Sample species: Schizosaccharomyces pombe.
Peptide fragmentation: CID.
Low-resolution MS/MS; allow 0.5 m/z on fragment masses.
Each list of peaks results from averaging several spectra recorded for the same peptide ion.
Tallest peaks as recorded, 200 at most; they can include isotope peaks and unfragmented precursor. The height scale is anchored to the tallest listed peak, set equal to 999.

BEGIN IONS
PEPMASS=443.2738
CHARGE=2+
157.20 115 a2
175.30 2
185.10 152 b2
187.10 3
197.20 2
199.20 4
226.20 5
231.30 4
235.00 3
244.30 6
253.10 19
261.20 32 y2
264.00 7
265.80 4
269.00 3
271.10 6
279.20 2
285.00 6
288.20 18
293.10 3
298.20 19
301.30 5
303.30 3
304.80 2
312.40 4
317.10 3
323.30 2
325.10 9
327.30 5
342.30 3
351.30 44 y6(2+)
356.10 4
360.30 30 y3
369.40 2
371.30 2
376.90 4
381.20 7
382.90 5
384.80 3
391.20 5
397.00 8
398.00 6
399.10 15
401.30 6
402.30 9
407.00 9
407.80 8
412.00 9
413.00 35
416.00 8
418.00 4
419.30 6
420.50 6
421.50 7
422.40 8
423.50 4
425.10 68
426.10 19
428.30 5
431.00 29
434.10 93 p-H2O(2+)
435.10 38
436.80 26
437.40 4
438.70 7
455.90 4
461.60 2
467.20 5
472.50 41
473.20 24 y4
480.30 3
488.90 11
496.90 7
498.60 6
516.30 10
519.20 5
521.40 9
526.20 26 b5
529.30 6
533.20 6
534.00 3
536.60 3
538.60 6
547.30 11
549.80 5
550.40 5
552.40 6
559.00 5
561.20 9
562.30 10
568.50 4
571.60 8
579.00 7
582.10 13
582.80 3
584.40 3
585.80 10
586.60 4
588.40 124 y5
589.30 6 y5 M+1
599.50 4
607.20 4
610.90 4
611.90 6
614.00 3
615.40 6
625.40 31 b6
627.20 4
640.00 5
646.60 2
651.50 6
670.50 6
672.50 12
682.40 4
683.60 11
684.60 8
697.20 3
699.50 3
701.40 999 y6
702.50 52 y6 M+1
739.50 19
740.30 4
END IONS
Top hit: AILDLVNK
Estimated confidence: high, 99%
Mods: none
Elemental formula: C40H72N10O12
Calculated monoisotopic mass: 884.5331 Da
Intensity explained: 66%
Bonds covered: 5 of 7
Organism: Schizosaccharomyces pombe
Order not fixed by the main ion series: A1-I2, N7-K8